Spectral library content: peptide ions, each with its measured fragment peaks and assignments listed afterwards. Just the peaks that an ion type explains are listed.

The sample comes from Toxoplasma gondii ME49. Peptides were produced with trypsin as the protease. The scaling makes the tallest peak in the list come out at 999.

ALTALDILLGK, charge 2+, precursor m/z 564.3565
145.097 170 int(TA-CO)
147.113 140 y1
157.133 897 a2
173.092 328 int(TA)
185.128 499 b2
186.124 105 y2-H2O
204.134 244 y2
268.165 156 b3-H2O
286.176 278 b3
317.218 111 y3
339.203 184 b4-H2O
342.201 91 int(LDI)
357.213 87 b4
386.252 134 y7++
401.205 86 int(TALD)
430.302 94 y4
463.289 76 y9-H2O++
519.831 289 y10-H2O++
543.388 277 y5
555.350 246 precursor-H2O++
658.414 492 y6
771.498 828 y7
842.534 516 y8
906.570 102 b9-H2O
943.582 999 y9
Match confidence: 99%

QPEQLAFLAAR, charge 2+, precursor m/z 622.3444
175.119 161 y1
317.194 102 y3
355.164 65 b3
430.271 66 y4
466.200 102 b4-NH3
577.343 202 y5
613.336 999 precursor-H2O++
648.375 310 y6
761.464 118 y7
1018.567 88 y9
Match confidence: 99%